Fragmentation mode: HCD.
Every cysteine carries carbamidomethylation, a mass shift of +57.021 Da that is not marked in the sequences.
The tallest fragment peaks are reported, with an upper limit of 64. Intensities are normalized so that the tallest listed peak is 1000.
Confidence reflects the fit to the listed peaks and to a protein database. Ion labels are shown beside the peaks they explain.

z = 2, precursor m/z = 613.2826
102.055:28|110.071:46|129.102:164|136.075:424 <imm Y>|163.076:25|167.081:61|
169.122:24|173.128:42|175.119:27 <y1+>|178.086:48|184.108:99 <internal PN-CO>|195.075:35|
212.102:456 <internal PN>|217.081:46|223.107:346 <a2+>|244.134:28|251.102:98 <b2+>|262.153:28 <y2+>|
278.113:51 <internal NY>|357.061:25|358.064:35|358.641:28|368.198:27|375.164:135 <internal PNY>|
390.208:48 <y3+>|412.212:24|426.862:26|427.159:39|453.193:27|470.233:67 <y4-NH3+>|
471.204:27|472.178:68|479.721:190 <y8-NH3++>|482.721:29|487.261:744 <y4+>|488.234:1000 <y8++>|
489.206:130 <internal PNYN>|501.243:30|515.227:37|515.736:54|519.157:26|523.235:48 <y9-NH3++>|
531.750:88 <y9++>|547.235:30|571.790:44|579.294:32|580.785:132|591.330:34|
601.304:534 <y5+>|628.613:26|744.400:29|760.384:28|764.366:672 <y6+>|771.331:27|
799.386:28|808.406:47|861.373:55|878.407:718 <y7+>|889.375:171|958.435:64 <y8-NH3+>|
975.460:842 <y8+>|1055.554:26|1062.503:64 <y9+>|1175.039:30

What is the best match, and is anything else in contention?
YSPNYNPQSR (99%)

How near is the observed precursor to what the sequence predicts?
The theoretical value, m/z 613.2835, yields a relative error of -1.4 ppm.

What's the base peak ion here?
m/z 488.234, ion y8++, the last 8 residues (PNYNPQSR), charge 2+.

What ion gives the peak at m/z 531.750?
Ion: y9++. m/z: 531.750. Corresponds to the last 9 residues (SPNYNPQSR), charge 2+.